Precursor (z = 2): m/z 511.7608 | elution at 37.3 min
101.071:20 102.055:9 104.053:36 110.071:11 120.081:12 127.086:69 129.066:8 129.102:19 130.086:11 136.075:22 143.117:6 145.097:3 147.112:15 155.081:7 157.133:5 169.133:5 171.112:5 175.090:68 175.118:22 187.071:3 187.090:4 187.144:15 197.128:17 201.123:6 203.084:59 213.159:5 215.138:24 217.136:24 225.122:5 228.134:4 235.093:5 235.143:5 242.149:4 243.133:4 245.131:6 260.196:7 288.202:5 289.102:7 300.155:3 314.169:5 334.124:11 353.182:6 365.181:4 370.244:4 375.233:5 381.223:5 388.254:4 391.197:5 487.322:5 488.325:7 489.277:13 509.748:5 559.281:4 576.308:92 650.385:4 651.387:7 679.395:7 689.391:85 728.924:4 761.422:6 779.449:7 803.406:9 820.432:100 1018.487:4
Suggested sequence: AMMLSNSLR
Chance of being right: 0.99
Formula: C41H75N13O13S2
Calculated mass: 1021.5049 Da
Precursor error: +2.1 ppm
Intensity explained: 56%
Bonds covered: 7 of 8
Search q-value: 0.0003
Residues whose order the peaks leave open: A1-M2
Annotated peaks: y1 175.12, y2 288.20, y3 375.23, y4 489.28, y5 576.31, y6 689.39, y7 820.43, b2 203.08, b3 334.12, y5-NH3 559.28, y7-NH3 803.41, a2 175.09, internal LS 201.12, internal ML-CO 217.14, internal ML 245.13, imm(M) 104.05

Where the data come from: The sample comes from Actinia fragacea. Experimental condition: material: nematocysts; extract: SDT buffer protein extract, trypsin digest. Digestion enzyme: trypsin. The data come from Q Exactive HF.